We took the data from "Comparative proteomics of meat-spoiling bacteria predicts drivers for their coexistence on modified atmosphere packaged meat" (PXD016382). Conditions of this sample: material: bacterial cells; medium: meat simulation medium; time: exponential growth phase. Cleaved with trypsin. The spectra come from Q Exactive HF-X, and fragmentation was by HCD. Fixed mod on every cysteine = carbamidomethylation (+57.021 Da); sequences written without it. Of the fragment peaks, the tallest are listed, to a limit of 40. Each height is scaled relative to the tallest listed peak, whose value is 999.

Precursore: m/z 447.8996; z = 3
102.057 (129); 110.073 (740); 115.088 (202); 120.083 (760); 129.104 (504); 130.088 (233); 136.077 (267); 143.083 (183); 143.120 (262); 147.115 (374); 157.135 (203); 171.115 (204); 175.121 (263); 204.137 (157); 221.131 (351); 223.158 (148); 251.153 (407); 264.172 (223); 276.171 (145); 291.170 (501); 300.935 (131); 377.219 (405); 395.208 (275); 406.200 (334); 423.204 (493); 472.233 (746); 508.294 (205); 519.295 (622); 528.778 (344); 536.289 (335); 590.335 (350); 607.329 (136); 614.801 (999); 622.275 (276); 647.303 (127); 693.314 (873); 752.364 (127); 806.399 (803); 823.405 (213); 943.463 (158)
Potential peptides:
* LGDIHLATDDGSK	very high, 99%
Precursor error: +14.7 ppm; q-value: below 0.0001; Protein match: Dihydroorotate dehydrogenase B (NAD(+)), electron transfer subunit (pyrK, A0A7Z8G3T3); Position in protein: 156-168; Species: Carnobacterium divergens; Observed mass: 1340.677 Da; Order not shown by the fragments: T8-D9, G11-S12
Peaks accounted for:
| m/z | ion |
|---|---|
| 614.801 | y12++ |
| 693.314 | y7+ |
| 806.399 | y8+ |
| 472.233 | y9++ |
| 110.073 | imm H |
| 129.104 | y1-H2O+ |
| 291.170 | y3+ |
| 423.204 | internal GDIH |
| 251.153 | internal IH |
| 147.115 | y1+ |
| 528.778 | y10++ |
| 536.289 | b5+ |
| 406.200 | y4+ |
| 622.275 | y6+ |
| 143.120 | a2+ |
| 130.088 | y1-NH3+ |
| 508.294 | a5+ |
| 171.115 | b2+ |
| 943.463 | y9+ |
| 223.158 | internal IH-CO |
Probable second peptide in the scan: FKEEFAAAATTR [z=3] - y1+ 175.121, y2+ 276.171, y3+ 377.219, y5+ 519.295, y6+ 590.335, b7+ 823.405